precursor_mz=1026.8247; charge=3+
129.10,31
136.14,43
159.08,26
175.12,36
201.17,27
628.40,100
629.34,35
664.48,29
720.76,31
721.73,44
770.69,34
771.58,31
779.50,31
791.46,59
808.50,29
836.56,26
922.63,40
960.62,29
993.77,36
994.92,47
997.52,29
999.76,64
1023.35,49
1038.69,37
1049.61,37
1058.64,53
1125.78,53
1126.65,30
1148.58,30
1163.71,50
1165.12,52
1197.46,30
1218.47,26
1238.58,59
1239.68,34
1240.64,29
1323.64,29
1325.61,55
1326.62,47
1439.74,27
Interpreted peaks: none made
Best hit: unknown
Measured neutral mass: 3077.452 Da

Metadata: The sample was sourced from Mus musculus. Experimental condition: strain: TX1072 female embryonic stem cell line or derived clone; material: embryonic stem cell nuclear extract; extract: anti-FLAG immunoprecipitation, on-bead digest. The enzyme used for digestion was trypsin. Peptides were fragmented with HCD and the spectra were recorded on Orbitrap Fusion. Fragment tolerance: 0.5 m/z.